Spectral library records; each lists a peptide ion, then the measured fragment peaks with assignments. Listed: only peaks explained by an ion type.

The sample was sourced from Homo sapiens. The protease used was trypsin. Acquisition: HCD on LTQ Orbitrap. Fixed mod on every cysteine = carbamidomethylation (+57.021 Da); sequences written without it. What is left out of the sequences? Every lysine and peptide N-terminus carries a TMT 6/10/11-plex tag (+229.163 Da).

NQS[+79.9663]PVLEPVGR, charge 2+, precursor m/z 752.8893
703.899 100% = prec-H3PO4++ | 541.292 41% = b3-H3PO4 | 866.508 36% = y8 | 428.261 29% = y4 |
230.170 13% = tag ion | 979.537 11% = b7-H3PO4 | 344.213 11% = b1 | 175.118 10% = y1 |
472.270 8% = b2 | 557.303 6% = y5 | 411.233 6% = y4-NH3 | 850.496 5% = b6-H3PO4 |
670.389 5% = y6 | 169.132 4% = internal-PV-CO | 935.527 4% = y9-H3PO4 | 539.294 4% = y5-H2O |
197.127 4% = internal-PV | 737.414 3% = b5-H3PO4 | 743.880 3% = prec-H2O++ | 835.392 3% = b5 |
444.275 3% = a2 | 232.139 3% = y2 | 1077.519 3% = b7 | 1063.588 3% = y10-H3PO4 |
948.473 2% = b6 | 102.054 2% = E immonium | 410.249 1% = y4-H2O | 215.113 1% = y2-NH3 |
848.496 1% = y8-H2O | 316.218 1% = a1 | 158.091 1% = y1-NH3 | 807.391 1% = a5 |
112.086 1% = R-NH3 immonium
Chance of being right: 99%

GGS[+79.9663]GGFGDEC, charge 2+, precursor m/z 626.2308
179.048 100% = y1 | 846.392 66% = b8-H3PO4 | 527.277 53% = b5-H3PO4 | 290.080 50% = y2-H2O |
120.081 34% = F immonium | 230.170 30% = tag ion | 674.345 30% = b6-H3PO4 | 975.435 26% = b9-H3PO4 |
133.043 21% = C(cam) immonium | 731.364 21% = b7-H3PO4 | 413.234 19% = b3-H3PO4 | 944.370 14% = b8 |
470.255 14% = b4-H3PO4 | 744.326 13% = a6 | 102.055 12% = E immonium | 772.322 10% = b6 |
308.091 8% = y2
Chance of being right: 99%